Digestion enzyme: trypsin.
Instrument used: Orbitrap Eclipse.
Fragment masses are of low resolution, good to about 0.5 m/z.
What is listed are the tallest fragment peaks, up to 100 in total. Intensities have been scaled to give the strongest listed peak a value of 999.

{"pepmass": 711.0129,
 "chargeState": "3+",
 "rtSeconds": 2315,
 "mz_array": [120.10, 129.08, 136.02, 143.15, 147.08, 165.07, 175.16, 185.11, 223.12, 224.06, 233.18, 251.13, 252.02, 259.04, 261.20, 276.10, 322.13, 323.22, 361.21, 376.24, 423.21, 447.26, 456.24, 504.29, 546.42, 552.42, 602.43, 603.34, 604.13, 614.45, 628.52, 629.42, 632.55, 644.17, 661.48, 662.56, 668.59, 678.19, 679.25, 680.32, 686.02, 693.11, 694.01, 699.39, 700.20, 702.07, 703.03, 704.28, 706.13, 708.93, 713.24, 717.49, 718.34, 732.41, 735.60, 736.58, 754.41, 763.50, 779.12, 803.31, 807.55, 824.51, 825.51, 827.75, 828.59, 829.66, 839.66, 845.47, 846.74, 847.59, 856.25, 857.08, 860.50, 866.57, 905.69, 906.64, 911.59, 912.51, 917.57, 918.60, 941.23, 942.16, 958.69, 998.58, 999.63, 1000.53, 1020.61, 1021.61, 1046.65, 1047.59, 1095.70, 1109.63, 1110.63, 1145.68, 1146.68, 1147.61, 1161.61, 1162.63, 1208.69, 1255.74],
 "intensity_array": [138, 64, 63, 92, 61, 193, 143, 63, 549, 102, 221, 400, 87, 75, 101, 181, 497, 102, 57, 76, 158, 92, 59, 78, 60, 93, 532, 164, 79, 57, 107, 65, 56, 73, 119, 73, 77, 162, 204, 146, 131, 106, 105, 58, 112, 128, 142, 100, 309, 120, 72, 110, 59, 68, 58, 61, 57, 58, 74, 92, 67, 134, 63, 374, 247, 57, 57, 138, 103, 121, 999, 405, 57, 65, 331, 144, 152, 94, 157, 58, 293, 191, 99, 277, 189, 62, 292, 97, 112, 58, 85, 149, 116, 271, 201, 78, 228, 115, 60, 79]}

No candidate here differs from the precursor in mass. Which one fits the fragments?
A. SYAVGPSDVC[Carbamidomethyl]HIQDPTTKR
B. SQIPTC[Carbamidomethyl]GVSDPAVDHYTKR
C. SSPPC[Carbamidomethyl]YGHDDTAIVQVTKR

A, i.e. SYAVGPSDVC[Carbamidomethyl]HIQDPTTKR. Ion matches (b and y): 20 for A, 6 for B and 2 for C.

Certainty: very high
Interpreted peaks: 136.02 [immonium Y] | 175.16 [y_1] | 223.12 [a_2] | 233.18 [b_2-H2O] | 251.13 [b_2] | 322.13 [b_3] | 423.21 [y_7(2+)] | 602.43 [y_5] | 603.34 [y_5 iso1] | 628.52 [y_10(2+)] | 678.19 [y_11(2+)] | 717.49 [y_6] | 718.34 [y_6 iso1] | 735.60 [y_12(2+)] | 779.12 [y_13(2+)] | 827.75 [y_14(2+)] | 845.47 [y_7] | 856.25 [y_15(2+)] | 905.69 [y_16(2+)] | 941.23 [y_17(2+)] | 958.69 [y_8] | 1095.70 [y_9] | 1255.74 [y_10]